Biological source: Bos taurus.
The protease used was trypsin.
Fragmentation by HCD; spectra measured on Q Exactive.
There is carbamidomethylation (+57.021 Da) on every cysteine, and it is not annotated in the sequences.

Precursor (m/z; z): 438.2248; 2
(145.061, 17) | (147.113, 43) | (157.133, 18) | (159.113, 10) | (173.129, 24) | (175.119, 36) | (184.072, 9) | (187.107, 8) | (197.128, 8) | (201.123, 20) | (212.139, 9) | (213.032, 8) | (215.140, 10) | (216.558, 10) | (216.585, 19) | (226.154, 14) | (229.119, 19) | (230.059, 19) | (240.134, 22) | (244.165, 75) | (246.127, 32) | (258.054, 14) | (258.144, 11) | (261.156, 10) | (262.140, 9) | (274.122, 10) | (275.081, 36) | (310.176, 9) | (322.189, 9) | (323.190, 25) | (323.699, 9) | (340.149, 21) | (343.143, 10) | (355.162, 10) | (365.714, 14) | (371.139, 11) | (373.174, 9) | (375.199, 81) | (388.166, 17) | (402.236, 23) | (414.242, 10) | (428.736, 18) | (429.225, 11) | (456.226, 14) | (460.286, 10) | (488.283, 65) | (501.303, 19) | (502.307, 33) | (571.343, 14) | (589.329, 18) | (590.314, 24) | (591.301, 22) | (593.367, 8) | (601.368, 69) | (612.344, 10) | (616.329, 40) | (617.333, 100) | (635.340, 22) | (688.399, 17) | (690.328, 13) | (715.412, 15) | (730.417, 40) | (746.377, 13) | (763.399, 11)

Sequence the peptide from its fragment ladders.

A precursor at m/z 438.2248 with charge 2+ means a neutral mass of 874.435 Da.

y series | from C-terminus | start H2O + H+ (19.018):
y1 175.119: +156.101 = R
y3 375.199: +200.080 = perhaps A + E (order unknown)
y4 488.283: +113.084 = L/I
y5 601.368: +113.085 = L/I
y6 715.412: +114.044 = N
From the last y ion to the whole peptide (MH+): 160.03 = C(+57.02)

Series: b; read from: N-terminus; start: a proton (1.007):
b2 275.081: +274.074 = perhaps C(+57.02) + N (order unknown)
b3 388.166: +113.085 = L/I

That gives CNLL<200.080>R; these steps do not settle the rest. Any L could be I.

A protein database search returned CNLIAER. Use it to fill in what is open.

AE weighs 200.080, for the gap of 200.080.
Calculated mass 874.433 Da; observed 874.435 Da.

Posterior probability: 99%
Annotated peaks:
175.119,y1+
258.054,b2-NH3+
275.081,b2+
371.139,b3-NH3+
375.199,y3+
388.166,b3+
488.283,y4+
601.368,y5+
715.412,y6+
Further peaks fit a co-eluting peptide: GSLDVSAPK (2+), giving b2+ 145.061, y1+ 147.113, y2+ 244.165, b3+ 258.144, b4+ 373.174, y4+ 402.236, y5+ 501.303, y6+ 616.329